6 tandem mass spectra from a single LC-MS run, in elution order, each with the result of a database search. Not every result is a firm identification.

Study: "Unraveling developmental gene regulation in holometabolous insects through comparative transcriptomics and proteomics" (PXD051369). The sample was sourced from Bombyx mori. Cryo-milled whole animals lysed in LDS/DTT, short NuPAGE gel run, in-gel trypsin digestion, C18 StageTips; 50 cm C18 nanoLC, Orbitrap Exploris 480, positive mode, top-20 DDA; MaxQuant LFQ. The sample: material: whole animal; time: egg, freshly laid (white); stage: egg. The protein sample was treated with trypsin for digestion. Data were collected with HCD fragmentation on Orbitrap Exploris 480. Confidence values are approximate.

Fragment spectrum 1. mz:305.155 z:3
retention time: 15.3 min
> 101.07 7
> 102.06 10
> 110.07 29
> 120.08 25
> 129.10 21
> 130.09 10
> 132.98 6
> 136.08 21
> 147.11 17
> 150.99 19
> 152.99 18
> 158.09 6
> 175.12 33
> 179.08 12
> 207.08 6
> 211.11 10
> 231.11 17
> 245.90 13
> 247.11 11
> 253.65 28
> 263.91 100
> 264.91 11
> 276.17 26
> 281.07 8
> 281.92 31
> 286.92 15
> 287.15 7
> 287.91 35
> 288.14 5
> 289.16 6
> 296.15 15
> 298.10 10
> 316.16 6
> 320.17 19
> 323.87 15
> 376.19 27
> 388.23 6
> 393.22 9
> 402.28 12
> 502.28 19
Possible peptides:
1) IC[+57.0215]HNVNR as its M+1 isotope - firm, 99%
Peaks accounted for:
> 101.07 7 [?]
> 102.06 10 [?]
> 110.07 29 [H immonium]
> 120.08 25 [?]
> 129.10 21 [?]
> 130.09 10 [?]
> 132.98 6 [?]
> 136.08 21 [?]
> 147.11 17 [?]
> 150.99 19 [?]
> 152.99 18 [?]
> 158.09 6 [y1-NH3]
> 175.12 33 [y1]
> 179.08 12 [?]
> 207.08 6 [?]
> 211.11 10 [?]
> 231.11 17 [?]
> 245.90 13 [?]
> 247.11 11 [?]
> 253.65 28 [?]
> 263.91 100 [?]
> 264.91 11 [?]
> 276.17 26 [?]
> 281.07 8 [?]
> 281.92 31 [?]
> 286.92 15 [?]
> 287.15 7 [?]
> 287.91 35 [?]
> 288.14 5 [?]
> 289.16 6 [y2]
> 296.15 15 [?]
> 298.10 10 [?]
> 316.16 6 [?]
> 320.17 19 [y5(2+)]
> 323.87 15 [?]
> 376.19 27 [?]
> 388.23 6 [y3]
> 393.22 9 [?]
> 402.28 12 [?]
> 502.28 19 [y4]

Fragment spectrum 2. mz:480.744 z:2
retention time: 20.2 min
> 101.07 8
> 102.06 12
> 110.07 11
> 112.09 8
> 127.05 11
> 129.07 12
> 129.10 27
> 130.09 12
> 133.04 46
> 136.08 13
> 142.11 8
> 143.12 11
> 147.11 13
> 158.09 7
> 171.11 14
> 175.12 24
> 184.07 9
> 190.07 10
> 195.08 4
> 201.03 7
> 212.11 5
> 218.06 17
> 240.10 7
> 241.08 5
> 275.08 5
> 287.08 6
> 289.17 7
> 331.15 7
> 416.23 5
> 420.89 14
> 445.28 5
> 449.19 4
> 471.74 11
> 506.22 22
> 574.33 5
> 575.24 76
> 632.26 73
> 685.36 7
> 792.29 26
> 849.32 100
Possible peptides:
1) EQQEANIK as its M+1 isotope - fair, 70%
Peaks accounted for:
> 101.07 8 [Q immonium]
> 102.06 12 [a1]
> 110.07 11 [?]
> 112.09 8 [?]
> 127.05 11 [?]
> 129.07 12 [?]
> 129.10 27 [y1-H2O]
> 130.09 12 [y1-NH3]
> 133.04 46 [?]
> 136.08 13 [?]
> 142.11 8 [?]
> 143.12 11 [?]
> 147.11 13 [y1]
> 158.09 7 [?]
> 171.11 14 [?]
> 175.12 24 [?]
> 184.07 9 [?]
> 190.07 10 [?]
> 195.08 4 [?]
> 201.03 7 [?]
> 212.11 5 [?]
> 218.06 17 [?]
> 240.10 7 [b2-H2O]
> 241.08 5 [b2-NH3]
> 275.08 5 [?]
> 287.08 6 [?]
> 289.17 7 [?]
> 331.15 7 [?]
> 416.23 5 [?]
> 420.89 14 [?]
> 445.28 5 [y4]
> 449.19 4 [?]
> 471.74 11 [?]
> 506.22 22 [?]
> 574.33 5 [y5]
> 575.24 76 [?]
> 632.26 73 [?]
> 685.36 7 [y6-NH3]
> 792.29 26 [?]
> 849.32 100 [?]

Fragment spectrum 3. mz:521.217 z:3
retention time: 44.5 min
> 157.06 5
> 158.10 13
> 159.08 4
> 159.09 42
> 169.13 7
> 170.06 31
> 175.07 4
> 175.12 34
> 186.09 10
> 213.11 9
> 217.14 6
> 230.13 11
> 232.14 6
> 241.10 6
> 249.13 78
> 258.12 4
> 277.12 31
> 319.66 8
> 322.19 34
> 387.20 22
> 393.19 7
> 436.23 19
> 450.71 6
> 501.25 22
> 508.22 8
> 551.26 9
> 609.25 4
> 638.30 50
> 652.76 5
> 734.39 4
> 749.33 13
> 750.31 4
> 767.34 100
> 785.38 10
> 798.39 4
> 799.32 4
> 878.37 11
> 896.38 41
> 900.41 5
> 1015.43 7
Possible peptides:
1) WASSDN[+0.9840]DFHNPDR - firm, 99%
Peaks accounted for:
> 157.06 5 [?]
> 158.10 13 [?]
> 159.08 4 [?]
> 159.09 42 [W immonium]
> 169.13 7 [?]
> 170.06 31 [?]
> 175.07 4 [?]
> 175.12 34 [y1]
> 186.09 10 [?]
> 213.11 9 [?]
> 217.14 6 [?]
> 230.13 11 [a2]
> 232.14 6 [?]
> 241.10 6 [?]
> 249.13 78 [?]
> 258.12 4 [?]
> 277.12 31 [?]
> 319.66 8 [y5(2+)]
> 322.19 34 [?]
> 387.20 22 [y3]
> 393.19 7 [y6(2+)]
> 436.23 19 [?]
> 450.71 6 [y7(2+)]
> 501.25 22 [y4]
> 508.22 8 [y8(2+)]
> 551.26 9 [?]
> 609.25 4 [y10(2+)]
> 638.30 50 [?]
> 652.76 5 [y11(2+)]
> 734.39 4 [?]
> 749.33 13 [?]
> 750.31 4 [?]
> 767.34 100 [?]
> 785.38 10 [y6]
> 798.39 4 [?]
> 799.32 4 [?]
> 878.37 11 [?]
> 896.38 41 [?]
> 900.41 5 [y7]
> 1015.43 7 [y8]

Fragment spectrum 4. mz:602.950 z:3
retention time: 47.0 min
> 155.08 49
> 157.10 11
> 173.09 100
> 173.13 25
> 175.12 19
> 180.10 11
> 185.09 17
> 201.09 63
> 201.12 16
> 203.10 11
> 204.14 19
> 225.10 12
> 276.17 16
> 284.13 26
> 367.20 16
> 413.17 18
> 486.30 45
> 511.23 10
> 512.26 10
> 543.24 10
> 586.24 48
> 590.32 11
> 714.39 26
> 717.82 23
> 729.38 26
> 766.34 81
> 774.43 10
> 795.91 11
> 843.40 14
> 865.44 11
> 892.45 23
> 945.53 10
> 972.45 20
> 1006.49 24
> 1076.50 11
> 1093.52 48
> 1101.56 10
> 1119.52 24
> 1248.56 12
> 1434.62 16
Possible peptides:
1) FKPGEEFEED[-18.0106]RADGAK - speculative, 15%
2) FKPGEEFEEDRAD[-18.0106]GAK - speculative, 15%
3) FKPGEEFEE[-18.0106]DRADGAK - speculative, 5%
Same sequence; the site is what is uncertain.
Peaks accounted for (first sequence):
> 155.08 49 [?]
> 157.10 11 [?]
> 173.09 100 [?]
> 173.13 25 [?]
> 175.12 19 [?]
> 180.10 11 [?]
> 185.09 17 [?]
> 201.09 63 [?]
> 201.12 16 [y2-NH3]
> 203.10 11 [?]
> 204.14 19 [?]
> 225.10 12 [?]
> 276.17 16 [b2]
> 284.13 26 [int PGE]
> 367.20 16 [?]
> 413.17 18 [int PGEE]
> 486.30 45 [?]
> 511.23 10 [y14(3+)]
> 512.26 10 [?]
> 543.24 10 [?]
> 586.24 48 [?]
> 590.32 11 [?]
> 714.39 26 [?]
> 717.82 23 [y13(2+)]
> 729.38 26 [?]
> 766.34 81 [y14(2+)]
> 774.43 10 [?]
> 795.91 11 [?]
> 843.40 14 [y8]
> 865.44 11 [?]
> 892.45 23 [?]
> 945.53 10 [?]
> 972.45 20 [y9]
> 1006.49 24 [?]
> 1076.50 11 [?]
> 1093.52 48 [?]
> 1101.56 10 [?]
> 1119.52 24 [y10]
> 1248.56 12 [y11]
> 1434.62 16 [y13]

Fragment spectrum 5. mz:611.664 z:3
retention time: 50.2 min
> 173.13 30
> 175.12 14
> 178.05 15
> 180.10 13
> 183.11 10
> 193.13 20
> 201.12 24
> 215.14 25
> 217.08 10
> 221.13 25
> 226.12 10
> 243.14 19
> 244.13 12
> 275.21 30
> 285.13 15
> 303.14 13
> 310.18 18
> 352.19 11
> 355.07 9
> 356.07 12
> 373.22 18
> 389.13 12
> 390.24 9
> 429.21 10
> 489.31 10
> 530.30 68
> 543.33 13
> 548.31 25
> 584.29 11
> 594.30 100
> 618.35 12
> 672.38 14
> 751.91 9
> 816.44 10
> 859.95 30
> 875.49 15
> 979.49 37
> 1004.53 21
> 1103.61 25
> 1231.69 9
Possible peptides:
1) ISEGDVKVEGTVEVDKK as its M+1 isotope - firm, 99%
Peaks accounted for:
> 173.13 30 [a2]
> 175.12 14 [?]
> 178.05 15 [?]
> 180.10 13 [?]
> 183.11 10 [b2-H2O]
> 193.13 20 [?]
> 201.12 24 [b2]
> 215.14 25 [?]
> 217.08 10 [?]
> 221.13 25 [?]
> 226.12 10 [?]
> 243.14 19 [?]
> 244.13 12 [?]
> 275.21 30 [y2]
> 285.13 15 [?]
> 303.14 13 [?]
> 310.18 18 [?]
> 352.19 11 [?]
> 355.07 9 [?]
> 356.07 12 [?]
> 373.22 18 [?]
> 389.13 12 [int SEGD]
> 390.24 9 [y3]
> 429.21 10 [?]
> 489.31 10 [y4]
> 530.30 68 [?]
> 543.33 13 [?]
> 548.31 25 [?]
> 584.29 11 [?]
> 594.30 100 [?]
> 618.35 12 [y5]
> 672.38 14 [?]
> 751.91 9 [y14(2+)]
> 816.44 10 [y15(2+)]
> 859.95 30 [y16(2+)]
> 875.49 15 [y8]
> 979.49 37 [?]
> 1004.53 21 [y9]
> 1103.61 25 [y10]
> 1231.69 9 [y11]

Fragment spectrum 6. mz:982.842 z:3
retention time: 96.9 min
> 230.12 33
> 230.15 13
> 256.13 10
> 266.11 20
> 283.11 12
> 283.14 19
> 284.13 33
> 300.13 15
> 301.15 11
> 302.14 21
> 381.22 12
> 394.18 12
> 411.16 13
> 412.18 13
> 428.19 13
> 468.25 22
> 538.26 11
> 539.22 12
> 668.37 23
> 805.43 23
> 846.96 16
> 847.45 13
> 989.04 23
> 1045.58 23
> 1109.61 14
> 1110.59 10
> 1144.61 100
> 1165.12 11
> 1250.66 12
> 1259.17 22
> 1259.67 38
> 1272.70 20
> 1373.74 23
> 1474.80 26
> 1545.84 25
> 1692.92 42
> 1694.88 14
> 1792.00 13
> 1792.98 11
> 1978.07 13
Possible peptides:
1) [+42.0106]-SATQGNQQINAVFATTKPEIHSLSFSK - good, 85%
Peaks accounted for:
> 230.12 33 [int TQ]
> 230.15 13 [int TK]
> 256.13 10 [?]
> 266.11 20 [?]
> 283.11 12 [?]
> 283.14 19 [int ATQ-H2O]
> 284.13 33 [b3-H2O]
> 300.13 15 [int QGN]
> 301.15 11 [int ATQ]
> 302.14 21 [b3]
> 381.22 12 [y3]
> 394.18 12 [?]
> 411.16 13 [?]
> 412.18 13 [b4-H2O]
> 428.19 13 [?]
> 468.25 22 [y4]
> 538.26 11 [?]
> 539.22 12 [?]
> 668.37 23 [y6]
> 805.43 23 [y7]
> 846.96 16 [y15(2+)]
> 847.45 13 [?]
> 989.04 23 [y18(2+)]
> 1045.58 23 [y19(2+)]
> 1109.61 14 [y20(2+)]
> 1110.59 10 [?]
> 1144.61 100 [y10]
> 1165.12 11 [y21-NH3(2+)]
> 1250.66 12 [y23-NH3(2+)]
> 1259.17 22 [y23(2+)]
> 1259.67 38 [y23(2+)+i]
> 1272.70 20 [y11]
> 1373.74 23 [y12]
> 1474.80 26 [y13]
> 1545.84 25 [y14]
> 1692.92 42 [y15]
> 1694.88 14 [?]
> 1792.00 13 [y16]
> 1792.98 11 [?]
> 1978.07 13 [?]